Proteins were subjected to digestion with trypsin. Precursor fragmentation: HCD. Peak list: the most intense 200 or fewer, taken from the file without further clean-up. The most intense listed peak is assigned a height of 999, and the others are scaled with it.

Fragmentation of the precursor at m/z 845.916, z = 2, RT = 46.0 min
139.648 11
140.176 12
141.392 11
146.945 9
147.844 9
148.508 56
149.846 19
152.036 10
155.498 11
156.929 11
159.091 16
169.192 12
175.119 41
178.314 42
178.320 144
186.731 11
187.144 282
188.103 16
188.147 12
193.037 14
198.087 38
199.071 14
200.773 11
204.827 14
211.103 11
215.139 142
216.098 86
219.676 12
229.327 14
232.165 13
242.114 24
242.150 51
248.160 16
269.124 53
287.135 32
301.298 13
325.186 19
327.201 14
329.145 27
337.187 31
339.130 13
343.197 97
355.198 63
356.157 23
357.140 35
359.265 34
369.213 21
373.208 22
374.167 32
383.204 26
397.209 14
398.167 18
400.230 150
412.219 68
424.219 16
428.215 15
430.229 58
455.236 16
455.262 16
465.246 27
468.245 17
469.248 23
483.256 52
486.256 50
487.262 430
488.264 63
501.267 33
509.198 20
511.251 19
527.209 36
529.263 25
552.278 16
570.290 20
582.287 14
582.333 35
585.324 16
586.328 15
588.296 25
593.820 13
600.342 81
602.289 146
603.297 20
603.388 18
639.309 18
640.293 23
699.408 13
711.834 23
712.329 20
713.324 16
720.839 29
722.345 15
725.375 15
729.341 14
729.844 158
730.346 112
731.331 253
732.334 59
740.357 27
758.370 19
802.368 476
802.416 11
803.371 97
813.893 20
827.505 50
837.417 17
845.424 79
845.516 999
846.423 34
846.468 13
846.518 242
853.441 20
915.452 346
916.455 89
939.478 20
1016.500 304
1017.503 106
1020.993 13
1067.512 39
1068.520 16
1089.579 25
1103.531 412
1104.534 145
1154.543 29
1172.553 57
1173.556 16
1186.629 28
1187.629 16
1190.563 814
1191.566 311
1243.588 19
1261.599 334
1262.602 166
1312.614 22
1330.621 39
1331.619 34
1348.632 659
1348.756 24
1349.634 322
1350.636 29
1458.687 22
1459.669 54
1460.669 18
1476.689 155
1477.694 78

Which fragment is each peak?
175.119: y1 +R | 400.230: y3 +PQ | 487.262: y4 +S | 602.289: y5 +D | 731.331: y6 +E | 802.368: y7 +A | 915.452: y8 +L | 1016.500: y9 +T | 1103.531: y10 +S | 1190.563: y11 +S | 1261.599: y12 +A | 1348.632: y13 +S | 1476.689: y14 +Q | 215.139: b2 +TL | 343.197: b3 +Q | 430.229: b4 +S | 501.267: b5 +A | 588.296: b6 +S | 383.204: y3-NH3 | 469.248: y4-H2O | 713.324: y6-H2O | 1172.553: y11-H2O | 1243.588: y12-H2O | 1330.621: y13-H2O | 1458.687: y14-H2O | 1459.669: y14-NH3 | 729.844: y14-H2O(2+) | 325.186: b3-H2O | 412.219: b4-H2O | 483.256: b5-H2O | 570.290: b6-H2O | 758.370: b8-H2O | 187.144: a2 | 188.103: QS-CO internal | 198.087: QS-H2O internal | 216.098: QS internal | 242.150: LQ internal | 269.124: QSA-H2O internal | 287.135: QSA internal | 373.208: STLA internal | 374.167: QSAS internal | 188.147: a2+i | 488.264: y4+i | 603.297: y5+i | 730.346: y14-H2O(2+)+i | 732.334: y6+i | 803.371: y7+i | 916.455: y8+i | 1017.503: y9+i | 1104.534: y10+i | 1173.556: y11-H2O+i | 1191.566: y11+i | 1262.602: y12+i | 1331.619: y13-H2O+i | 1349.634: y13+i | 1350.636: y13+2i | 1460.669: y14-NH3+i | 1477.694: y14+i

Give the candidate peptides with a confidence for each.
1) TLQSASSTLAEDSPQR	0.99